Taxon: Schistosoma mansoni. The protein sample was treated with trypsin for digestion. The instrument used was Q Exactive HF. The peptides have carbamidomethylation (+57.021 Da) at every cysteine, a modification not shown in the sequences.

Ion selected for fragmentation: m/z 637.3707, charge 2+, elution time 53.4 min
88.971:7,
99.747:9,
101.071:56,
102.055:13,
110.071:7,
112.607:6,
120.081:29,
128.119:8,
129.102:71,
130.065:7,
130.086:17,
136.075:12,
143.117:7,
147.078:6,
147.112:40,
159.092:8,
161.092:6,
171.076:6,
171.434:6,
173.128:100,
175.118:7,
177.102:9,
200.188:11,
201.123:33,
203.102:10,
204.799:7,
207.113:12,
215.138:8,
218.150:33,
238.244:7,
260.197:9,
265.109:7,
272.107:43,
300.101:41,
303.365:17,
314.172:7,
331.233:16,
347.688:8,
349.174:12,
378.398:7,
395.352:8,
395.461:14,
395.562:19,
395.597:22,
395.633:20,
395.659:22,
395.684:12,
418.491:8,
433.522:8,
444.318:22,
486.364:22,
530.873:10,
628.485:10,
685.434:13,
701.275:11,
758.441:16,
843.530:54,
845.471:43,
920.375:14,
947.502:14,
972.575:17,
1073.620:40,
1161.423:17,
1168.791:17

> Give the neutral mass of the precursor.
Using (m/z − 1.00728) × 2, the mass is 1272.727 Da.

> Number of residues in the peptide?
12 residues long.

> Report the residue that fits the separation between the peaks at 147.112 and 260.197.
A residue mass of 113.084, that of leucine or isoleucine (L/I), matches the observed gap of 113.085.

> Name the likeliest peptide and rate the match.
SLTEGSNVLLLK (confidence 0.99)

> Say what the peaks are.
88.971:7 [?],
99.747:9 [?],
101.071:56 [?],
102.055:13 [E immonium],
110.071:7 [?],
112.607:6 [?],
120.081:29 [?],
128.119:8 [?],
129.102:71 [y1-H2O],
130.065:7 [?],
130.086:17 [y1-NH3],
136.075:12 [?],
143.117:7 [?],
147.078:6 [?],
147.112:40 [y1],
159.092:8 [?],
161.092:6 [?],
171.076:6 [?],
171.434:6 [?],
173.128:100 [a2],
175.118:7 [?],
177.102:9 [?],
200.188:11 [?],
201.123:33 [b2],
203.102:10 [?],
204.799:7 [?],
207.113:12 [?],
215.138:8 [?],
218.150:33 [?],
238.244:7 [?],
260.197:9 [y2],
265.109:7 [?],
272.107:43 [?],
300.101:41 [?],
303.365:17 [?],
314.172:7 [?],
331.233:16 [?],
347.688:8 [?],
349.174:12 [?],
378.398:7 [?],
395.352:8 [?],
395.461:14 [?],
395.562:19 [?],
395.597:22 [?],
395.633:20 [?],
395.659:22 [?],
395.684:12 [?],
418.491:8 [?],
433.522:8 [?],
444.318:22 [?],
486.364:22 [y4],
530.873:10 [?],
628.485:10 [?],
685.434:13 [?],
701.275:11 [?],
758.441:16 [?],
843.530:54 [y8],
845.471:43 [?],
920.375:14 [?],
947.502:14 [?],
972.575:17 [y9],
1073.620:40 [y10],
1161.423:17 [?],
1168.791:17 [?]

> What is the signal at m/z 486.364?
m/z 486.364, ion y4, the last 4 residues (LLLK), charge 1+.

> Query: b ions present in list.
b2.

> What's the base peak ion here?
Peak at m/z 173.128, assigned a2: the first 2 residues (SL), charge 1+, minus CO.

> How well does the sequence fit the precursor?
The computed m/z is 637.3717; the error is therefore -1.6 ppm.